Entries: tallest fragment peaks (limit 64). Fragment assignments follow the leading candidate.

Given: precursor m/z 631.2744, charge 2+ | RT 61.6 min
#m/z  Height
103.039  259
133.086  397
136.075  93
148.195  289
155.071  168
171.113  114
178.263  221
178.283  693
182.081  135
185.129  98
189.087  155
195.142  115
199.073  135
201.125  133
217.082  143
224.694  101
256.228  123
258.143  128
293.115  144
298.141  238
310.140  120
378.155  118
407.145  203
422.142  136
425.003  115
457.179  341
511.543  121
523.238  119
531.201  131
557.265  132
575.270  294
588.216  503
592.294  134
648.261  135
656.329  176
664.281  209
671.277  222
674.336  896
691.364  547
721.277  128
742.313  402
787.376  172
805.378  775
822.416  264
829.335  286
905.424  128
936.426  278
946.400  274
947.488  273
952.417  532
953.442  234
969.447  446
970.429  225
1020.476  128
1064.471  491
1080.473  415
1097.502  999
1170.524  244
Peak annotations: 136.075 [immonium Y] | 171.113 [AV internal] | 182.081 [y(1)] | 189.087 [a(2)] | 199.073 [b(2)-H2O] | 201.125 [TV internal] | 217.082 [b(2)] | 293.115 [y(2)-NH3] | 298.141 [b(3)-H2O] | 310.140 [y(2)] | 378.155 [VMM[+15.9949] internal] | 407.145 [MM[+15.9949]Q internal] | 457.179 [y(3)] | 557.265 [b(6)-H2O] | 575.270 [b(6)] | 588.216 [y(4)] | 592.294 [c(6)] | 656.329 [b(7)-H2O] | 671.277 [z(5)] | 674.336 [b(7)] | 691.364 [c(7)] | 742.313 [z(6)] | 787.376 [b(8)-H2O] | 805.378 [b(8)] | 822.416 [c(8)] | 829.335 [z(7)] | 946.400 [y(8)] | 952.417 [b(9)] | 969.447 [c(9)] | 1080.473 [b(10)] | 1097.502 [c(10)]
Leading candidate: DTVTSAVMM[+15.9949]QY
Assignment confidence: secure
Other candidates: none
Mods: oxidation on M9
Elemental formula: C52H84N12O20S2
Theoretical neutral mass: 1260.5366 Da
Precursor error: -1.9 ppm
Explained intensity: 63%
Bond coverage: 9 of 10
Precursor neutral mass: 1260.534 Da

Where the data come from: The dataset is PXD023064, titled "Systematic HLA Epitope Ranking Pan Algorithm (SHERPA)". Species sampled: Homo sapiens. No protease was used to prepare these peptides. Data were collected with EThcD fragmentation on Orbitrap Fusion Lumos.